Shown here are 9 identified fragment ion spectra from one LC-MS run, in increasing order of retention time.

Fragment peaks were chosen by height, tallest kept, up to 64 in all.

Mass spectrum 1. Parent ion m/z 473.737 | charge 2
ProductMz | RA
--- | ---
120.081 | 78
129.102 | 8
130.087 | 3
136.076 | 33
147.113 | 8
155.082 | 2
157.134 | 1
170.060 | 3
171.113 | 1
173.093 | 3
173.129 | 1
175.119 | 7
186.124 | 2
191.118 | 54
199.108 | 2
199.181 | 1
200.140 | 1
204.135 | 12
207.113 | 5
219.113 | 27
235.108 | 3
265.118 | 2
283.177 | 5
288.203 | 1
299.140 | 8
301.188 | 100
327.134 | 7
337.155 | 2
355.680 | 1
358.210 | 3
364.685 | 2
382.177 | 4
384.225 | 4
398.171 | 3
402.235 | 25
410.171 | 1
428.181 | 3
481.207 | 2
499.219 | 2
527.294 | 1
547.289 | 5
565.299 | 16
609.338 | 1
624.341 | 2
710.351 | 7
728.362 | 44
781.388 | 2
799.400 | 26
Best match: FAYYTPGK (very high)
Backbone bonds with an ion: 7 of 7
Explained peaks: {"120.081": "imm(F)", "129.102": "y1-H2O", "130.087": "y1-NH3", "136.076": "imm(Y)", "147.113": "y1", "155.082": "PG internal", "171.113": "TP-CO internal", "186.124": "y2-H2O", "191.118": "a2", "199.108": "TP internal", "204.135": "y2", "207.113": "AY-CO internal", "219.113": "b2", "235.108": "AY internal", "265.118": "YT internal", "283.177": "y3-H2O", "299.140": "YY-CO internal", "301.188": "y3", "327.134": "YY internal", "355.680": "y6-H2O^2", "364.685": "y6^2", "382.177": "b3", "384.225": "y4-H2O", "398.171": "AYY internal", "402.235": "y4", "410.171": "YYT-H2O internal", "428.181": "YYT internal", "499.219": "AYYT internal", "547.289": "y5-H2O", "565.299": "y5", "710.351": "y6-H2O", "728.362": "y6", "781.388": "y7-H2O", "799.400": "y7"}

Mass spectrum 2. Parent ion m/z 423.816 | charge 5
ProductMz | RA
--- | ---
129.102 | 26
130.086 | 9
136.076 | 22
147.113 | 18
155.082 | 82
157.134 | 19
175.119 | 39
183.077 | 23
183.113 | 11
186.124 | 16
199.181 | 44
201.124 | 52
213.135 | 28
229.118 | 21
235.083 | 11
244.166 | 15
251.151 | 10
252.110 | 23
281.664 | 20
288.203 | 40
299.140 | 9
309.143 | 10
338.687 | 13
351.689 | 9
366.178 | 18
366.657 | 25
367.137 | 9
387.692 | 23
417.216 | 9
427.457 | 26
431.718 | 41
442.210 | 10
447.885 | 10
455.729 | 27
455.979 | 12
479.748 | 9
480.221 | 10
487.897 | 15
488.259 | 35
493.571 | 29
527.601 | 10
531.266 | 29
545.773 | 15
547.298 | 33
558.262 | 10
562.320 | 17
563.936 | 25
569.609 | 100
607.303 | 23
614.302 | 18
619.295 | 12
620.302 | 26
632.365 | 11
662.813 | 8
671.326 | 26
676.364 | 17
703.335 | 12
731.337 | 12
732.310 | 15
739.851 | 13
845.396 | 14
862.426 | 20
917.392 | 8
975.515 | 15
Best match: [Gln->pyro-Glu]-QALIDLHNHDLGENHHLR (very high)
Backbone bonds with an ion: 15 of 17
Explained peaks: {"155.082": "a2", "175.119": "y1", "183.077": "b2", "201.124": "ID-CO internal", "213.135": "y3^2", "229.118": "ID internal", "251.151": "LH internal", "252.110": "HN internal", "281.664": "y4^2", "288.203": "y2", "338.687": "y5^2", "366.178": "DLH internal", "367.137": "NHD internal", "431.718": "y7^2", "447.885": "y11^3", "479.748": "y8-NH3^2", "480.221": "DLHN internal", "488.259": "y8^2", "493.571": "y12^3", "531.266": "y13^3", "545.773": "y9^2", "562.320": "y4", "569.609": "y14^3", "607.303": "y15^3", "614.302": "y10^2", "662.813": "y11-NH3^2", "671.326": "y11^2", "676.364": "y5", "731.337": "y12-NH3^2", "739.851": "y12^2", "845.396": "y7-NH3", "862.426": "y7", "975.515": "y8"}

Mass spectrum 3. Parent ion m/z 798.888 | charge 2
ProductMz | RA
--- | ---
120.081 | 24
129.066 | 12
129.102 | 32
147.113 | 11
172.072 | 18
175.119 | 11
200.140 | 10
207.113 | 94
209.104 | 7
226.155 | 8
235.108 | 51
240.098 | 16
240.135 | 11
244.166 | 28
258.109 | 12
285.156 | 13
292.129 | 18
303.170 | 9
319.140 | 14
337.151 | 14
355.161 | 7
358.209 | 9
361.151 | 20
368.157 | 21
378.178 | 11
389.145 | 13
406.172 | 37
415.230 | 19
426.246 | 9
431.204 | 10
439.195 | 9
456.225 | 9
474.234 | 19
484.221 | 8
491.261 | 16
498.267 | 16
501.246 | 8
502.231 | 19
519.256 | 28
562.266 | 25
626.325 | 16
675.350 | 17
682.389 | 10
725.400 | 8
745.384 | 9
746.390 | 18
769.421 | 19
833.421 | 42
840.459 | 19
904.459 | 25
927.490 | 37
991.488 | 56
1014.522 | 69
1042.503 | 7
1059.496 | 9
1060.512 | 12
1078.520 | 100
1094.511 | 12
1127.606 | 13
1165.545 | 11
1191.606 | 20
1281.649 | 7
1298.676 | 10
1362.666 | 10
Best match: SFGNLSSASAIM[Oxidation]GNPK (very high)
Backbone bonds with an ion: 14 of 15
Explained peaks: {"120.081": "imm(F)", "129.102": "y1-H2O", "147.113": "y1", "172.072": "GN internal", "207.113": "a2", "226.155": "y2-H2O", "235.108": "b2", "244.166": "y2", "285.156": "GNL internal", "292.129": "b3", "319.140": "FGN internal", "358.209": "y3", "378.178": "a4", "389.145": "b4-NH3", "406.172": "b4", "415.230": "y4", "491.261": "a5", "498.267": "y5-CH4SO", "501.246": "b5-H2O", "502.231": "b5-NH3", "519.256": "b5", "562.266": "y5", "675.350": "y6", "682.389": "y7-CH4SO", "746.390": "y7", "769.421": "y8-CH4SO", "833.421": "y8", "840.459": "y9-CH4SO", "904.459": "y9", "927.490": "y10-CH4SO", "991.488": "y10", "1014.522": "y11-CH4SO", "1060.512": "y11-H2O", "1078.520": "y11", "1127.606": "y12-CH4SO", "1191.606": "y12", "1298.676": "y14-CH4SO", "1362.666": "y14"}

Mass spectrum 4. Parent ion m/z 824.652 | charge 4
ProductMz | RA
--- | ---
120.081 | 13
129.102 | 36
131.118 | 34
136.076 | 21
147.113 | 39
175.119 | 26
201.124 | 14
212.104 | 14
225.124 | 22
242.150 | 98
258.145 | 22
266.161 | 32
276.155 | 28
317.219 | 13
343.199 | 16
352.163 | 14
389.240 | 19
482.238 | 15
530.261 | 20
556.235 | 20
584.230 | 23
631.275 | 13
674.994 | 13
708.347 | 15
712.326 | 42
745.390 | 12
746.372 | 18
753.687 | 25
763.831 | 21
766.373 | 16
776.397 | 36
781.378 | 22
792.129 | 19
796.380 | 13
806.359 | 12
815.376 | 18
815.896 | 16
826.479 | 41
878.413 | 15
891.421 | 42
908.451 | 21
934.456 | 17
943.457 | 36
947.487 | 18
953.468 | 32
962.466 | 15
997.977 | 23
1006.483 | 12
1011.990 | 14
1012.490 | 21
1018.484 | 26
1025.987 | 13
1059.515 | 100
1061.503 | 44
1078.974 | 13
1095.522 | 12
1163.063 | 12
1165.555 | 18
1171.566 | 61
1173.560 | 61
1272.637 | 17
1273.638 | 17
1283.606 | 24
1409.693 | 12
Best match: IQTESEHKPPVNGSYFAHVNPADGGC[Carbamidomethyl]LLEK via the M+1 peak (high)
Backbone bonds with an ion: 14 of 29
Explained peaks: {"120.081": "imm(F)", "129.102": "y1-H2O", "136.076": "imm(Y)", "147.113": "y1", "212.104": "NP internal", "225.124": "b2-NH3", "242.150": "b2", "258.145": "y2-H2O", "266.161": "HK internal", "276.155": "y2", "343.199": "b3", "389.240": "y3", "482.238": "SEHK internal", "530.261": "y10^2", "674.994": "b18^3", "776.397": "y7", "781.378": "y22^3", "878.413": "b25^3", "891.421": "y8", "934.456": "b17-H2O^2", "943.457": "b17^2", "953.468": "b8", "962.466": "y9", "1011.990": "b18^2", "1012.490": "b18^2 13C", "1018.484": "y28^3", "1059.515": "y10", "1163.063": "y22-NH3^2", "1171.566": "y22^2", "1173.560": "y11", "1272.637": "y12", "1273.638": "y12 13C", "1409.693": "y13"}

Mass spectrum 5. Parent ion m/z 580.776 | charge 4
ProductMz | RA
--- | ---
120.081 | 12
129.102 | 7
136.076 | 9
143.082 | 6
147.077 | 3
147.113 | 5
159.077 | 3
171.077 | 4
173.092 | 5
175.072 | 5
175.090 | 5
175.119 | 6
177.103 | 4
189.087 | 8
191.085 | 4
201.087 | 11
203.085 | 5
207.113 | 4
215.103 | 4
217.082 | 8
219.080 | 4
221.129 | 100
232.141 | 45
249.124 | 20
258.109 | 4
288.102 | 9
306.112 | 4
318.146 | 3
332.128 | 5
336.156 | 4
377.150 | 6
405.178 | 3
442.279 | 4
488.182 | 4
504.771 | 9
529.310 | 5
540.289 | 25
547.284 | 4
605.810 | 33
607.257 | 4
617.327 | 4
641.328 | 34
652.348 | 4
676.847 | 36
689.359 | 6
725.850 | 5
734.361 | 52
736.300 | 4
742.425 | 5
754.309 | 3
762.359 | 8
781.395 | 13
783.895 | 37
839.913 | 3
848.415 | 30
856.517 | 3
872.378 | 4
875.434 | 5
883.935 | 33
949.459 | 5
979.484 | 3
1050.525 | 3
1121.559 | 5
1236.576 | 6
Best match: TFSSMAEVDAAMAARPHSIDGR (very high)
Backbone bonds with an ion: 16 of 21
Explained peaks: {"120.081": "imm(F)", "143.082": "AA internal", "147.077": "SS-CO internal", "173.092": "AE-CO internal", "175.072": "SS internal", "175.090": "MA-CO internal", "175.119": "y1", "191.085": "SM-CO internal", "201.087": "AE internal", "203.085": "MA internal", "215.103": "VD internal", "219.080": "SM internal", "221.129": "a2", "232.141": "y2", "249.124": "b2", "258.109": "DAA internal", "288.102": "SSM-H2O internal", "306.112": "SSM internal", "318.146": "b3-H2O", "332.128": "MAE internal", "336.156": "b3", "377.150": "SSMA internal", "405.178": "b4-H2O", "504.771": "y9^2", "540.289": "y10^2", "547.284": "y5", "605.810": "y11^2", "607.257": "b6-H2O", "641.328": "y12^2", "676.847": "y13^2", "725.850": "y14-NH3^2", "734.361": "y14^2", "736.300": "b7-H2O", "754.309": "b7", "781.395": "y7", "783.895": "y15^2", "848.415": "y16^2", "883.935": "y17^2", "949.459": "y18^2"}

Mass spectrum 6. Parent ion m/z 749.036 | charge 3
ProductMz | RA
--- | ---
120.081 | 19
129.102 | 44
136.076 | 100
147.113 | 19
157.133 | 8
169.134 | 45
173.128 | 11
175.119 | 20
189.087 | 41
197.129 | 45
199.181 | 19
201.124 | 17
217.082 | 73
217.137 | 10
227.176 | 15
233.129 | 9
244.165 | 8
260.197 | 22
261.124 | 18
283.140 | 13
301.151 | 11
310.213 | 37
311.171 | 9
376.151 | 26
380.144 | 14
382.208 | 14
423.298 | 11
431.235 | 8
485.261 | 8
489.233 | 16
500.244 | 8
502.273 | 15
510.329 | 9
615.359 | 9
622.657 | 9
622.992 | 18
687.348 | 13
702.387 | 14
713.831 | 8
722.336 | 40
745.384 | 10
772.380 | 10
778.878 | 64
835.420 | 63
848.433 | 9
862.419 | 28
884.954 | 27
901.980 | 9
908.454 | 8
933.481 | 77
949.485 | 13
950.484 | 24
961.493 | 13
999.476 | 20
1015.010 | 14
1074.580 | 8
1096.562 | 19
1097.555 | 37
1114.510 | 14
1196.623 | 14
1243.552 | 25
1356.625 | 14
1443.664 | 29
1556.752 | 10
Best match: SEYPVILSIEDHC[Carbamidomethyl]SIAQQR (very high)
Backbone bonds with an ion: 16 of 18
Explained peaks: {"136.076": "imm(Y)", "169.134": "PV-CO internal", "173.128": "LS-CO internal", "175.119": "y1", "189.087": "a2", "197.129": "PV internal", "199.181": "IL-CO internal", "201.124": "LS internal", "217.082": "b2", "227.176": "IL internal", "233.129": "YP-CO internal", "261.124": "YP internal", "310.213": "PVI internal", "380.144": "b3", "423.298": "PVIL internal", "431.235": "y3", "489.233": "EYPV internal", "500.244": "y8^2", "502.273": "y4", "510.329": "PVILS internal", "615.359": "y5", "622.657": "y16^3", "622.992": "y16^3 13C", "702.387": "y6", "722.336": "y12^2", "778.878": "y13^2", "835.420": "y14^2", "862.419": "y7", "884.954": "y15^2", "933.481": "y16^2", "999.476": "y8", "1015.010": "y17^2", "1114.510": "y9", "1243.552": "y10", "1356.625": "y11", "1443.664": "y12", "1556.752": "y13"}

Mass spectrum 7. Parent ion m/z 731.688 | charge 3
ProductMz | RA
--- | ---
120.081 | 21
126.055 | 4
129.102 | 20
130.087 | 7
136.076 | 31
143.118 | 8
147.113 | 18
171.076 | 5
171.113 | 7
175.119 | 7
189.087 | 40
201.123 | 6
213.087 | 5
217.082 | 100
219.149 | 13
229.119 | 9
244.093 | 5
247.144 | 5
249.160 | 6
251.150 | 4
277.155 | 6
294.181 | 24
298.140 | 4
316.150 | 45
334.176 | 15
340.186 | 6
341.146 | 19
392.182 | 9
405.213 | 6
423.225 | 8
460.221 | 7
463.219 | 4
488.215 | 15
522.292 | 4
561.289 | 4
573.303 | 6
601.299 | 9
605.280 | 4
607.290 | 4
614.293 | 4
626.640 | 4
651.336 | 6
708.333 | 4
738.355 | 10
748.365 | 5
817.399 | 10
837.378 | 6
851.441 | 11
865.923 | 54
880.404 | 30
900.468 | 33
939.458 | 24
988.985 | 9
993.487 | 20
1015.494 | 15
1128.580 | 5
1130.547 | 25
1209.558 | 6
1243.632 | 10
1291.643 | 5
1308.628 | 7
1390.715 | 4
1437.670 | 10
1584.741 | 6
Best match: SEVFPDQFIHLGGDEVEFK (very high)
Backbone bonds with an ion: 13 of 18
Explained peaks: {"120.081": "imm(F)", "129.102": "y1-H2O", "130.087": "y1-NH3", "143.118": "LG-CO internal", "147.113": "y1", "171.113": "LG internal", "189.087": "a2", "201.123": "EV-CO internal", "213.087": "PD internal", "217.082": "b2", "219.149": "VF-CO internal", "229.119": "EV internal", "244.093": "DQ internal", "247.144": "VF internal", "251.150": "IH internal", "277.155": "y2-NH3", "294.181": "y2", "298.140": "b3-H2O", "316.150": "b3", "341.146": "PDQ internal", "405.213": "y3-H2O", "423.225": "y3", "463.219": "b4", "488.215": "FPDQ internal", "522.292": "y4", "601.299": "PDQFI internal", "626.640": "y16^3", "651.336": "y5", "738.355": "PDQFIH internal", "817.399": "y14^2", "865.923": "y15^2", "880.404": "y8", "939.458": "y16^2", "988.985": "y17^2", "993.487": "y9", "1130.547": "y10", "1243.632": "y11"}

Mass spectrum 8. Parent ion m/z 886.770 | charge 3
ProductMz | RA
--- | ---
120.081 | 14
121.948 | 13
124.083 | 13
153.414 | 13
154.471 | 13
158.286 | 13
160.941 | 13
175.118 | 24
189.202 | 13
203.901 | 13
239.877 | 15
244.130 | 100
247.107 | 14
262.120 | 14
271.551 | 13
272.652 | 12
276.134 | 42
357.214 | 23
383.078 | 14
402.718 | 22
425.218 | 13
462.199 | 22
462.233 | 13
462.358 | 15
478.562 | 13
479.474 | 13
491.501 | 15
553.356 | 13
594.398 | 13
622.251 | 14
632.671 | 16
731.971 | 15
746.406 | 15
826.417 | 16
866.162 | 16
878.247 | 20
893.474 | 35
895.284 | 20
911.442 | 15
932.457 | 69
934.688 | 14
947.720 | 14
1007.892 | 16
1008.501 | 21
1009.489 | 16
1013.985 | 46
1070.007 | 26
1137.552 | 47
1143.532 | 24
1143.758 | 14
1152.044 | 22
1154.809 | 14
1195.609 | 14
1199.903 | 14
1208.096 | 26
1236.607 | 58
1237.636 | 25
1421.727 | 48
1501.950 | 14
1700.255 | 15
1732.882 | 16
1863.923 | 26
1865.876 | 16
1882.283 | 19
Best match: SGVLFQYPDTEGKVEDFTELVER (very high)
Backbone bonds with an ion: 12 of 22
Explained peaks: {"120.081": "imm(F)", "175.118": "y1", "244.130": "b3", "276.134": "FQ internal", "357.214": "b4", "746.406": "y6", "826.417": "y14^2", "893.474": "y7", "932.457": "y16^2", "1008.501": "y8", "1013.985": "y17^2", "1137.552": "y9", "1208.096": "y20^2", "1236.607": "y10", "1421.727": "y12", "1863.923": "y16"}

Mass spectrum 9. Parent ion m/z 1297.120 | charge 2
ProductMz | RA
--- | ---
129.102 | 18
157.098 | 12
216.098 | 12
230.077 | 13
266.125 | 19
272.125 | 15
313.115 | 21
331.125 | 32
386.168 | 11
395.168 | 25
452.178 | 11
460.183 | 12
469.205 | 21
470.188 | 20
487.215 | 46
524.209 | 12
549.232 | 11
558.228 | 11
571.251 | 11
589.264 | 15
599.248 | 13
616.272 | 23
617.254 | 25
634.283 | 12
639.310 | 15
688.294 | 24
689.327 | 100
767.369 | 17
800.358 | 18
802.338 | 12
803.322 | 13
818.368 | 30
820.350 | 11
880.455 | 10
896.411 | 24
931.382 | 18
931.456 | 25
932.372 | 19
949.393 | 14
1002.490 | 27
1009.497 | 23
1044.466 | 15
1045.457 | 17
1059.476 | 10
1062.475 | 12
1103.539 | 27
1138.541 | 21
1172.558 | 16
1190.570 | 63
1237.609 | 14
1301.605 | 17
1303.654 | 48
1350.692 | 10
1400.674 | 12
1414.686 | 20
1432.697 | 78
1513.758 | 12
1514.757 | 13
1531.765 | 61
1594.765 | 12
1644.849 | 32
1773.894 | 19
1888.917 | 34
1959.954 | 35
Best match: GVDNTFADELVELSTALEHQEYI (very high)
Backbone bonds with an ion: 17 of 22
Explained peaks: {"129.102": "a2", "157.098": "b2", "216.098": "NT internal", "230.077": "DN internal", "266.125": "HQ internal", "272.125": "b3", "313.115": "DNT-H2O internal", "331.125": "DNT internal", "386.168": "b4", "395.168": "EHQ internal", "469.205": "b5-H2O", "470.188": "b5-NH3", "487.215": "b5", "524.209": "EHQE internal", "558.228": "HQEY internal", "616.272": "b6-H2O", "617.254": "b6-NH3", "634.283": "b6", "688.294": "b7-NH3", "689.327": "y5", "800.358": "y6-H2O", "802.338": "b8-H2O", "803.322": "b8-NH3", "818.368": "y6", "820.350": "b8", "931.382": "b9-H2O", "931.456": "y7", "932.372": "b9-NH3", "949.393": "b9", "1002.490": "y8", "1044.466": "b10-H2O", "1045.457": "b10-NH3", "1062.475": "b10", "1103.539": "y9", "1172.558": "y10-H2O", "1190.570": "y10", "1303.654": "y11", "1414.686": "y12-H2O", "1432.697": "y12", "1513.758": "y13-H2O", "1514.757": "y13-H2O 13C", "1531.765": "y13", "1644.849": "y14", "1773.894": "y15", "1888.917": "y16", "1959.954": "y17"}

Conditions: The sample under study is from Homo sapiens. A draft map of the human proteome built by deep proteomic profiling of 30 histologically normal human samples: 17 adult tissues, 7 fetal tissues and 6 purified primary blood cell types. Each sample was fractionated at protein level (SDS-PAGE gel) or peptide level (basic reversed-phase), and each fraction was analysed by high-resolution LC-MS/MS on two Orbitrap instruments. Sample conditions: clinical group: histologically normal; time: fetal; material: liver; extract: basic reversed-phase peptide fractionation; method: basic reversed-phase fractionation, LTQ Orbitrap Elite; fraction: 12. How were the ions fragmented? By HCD.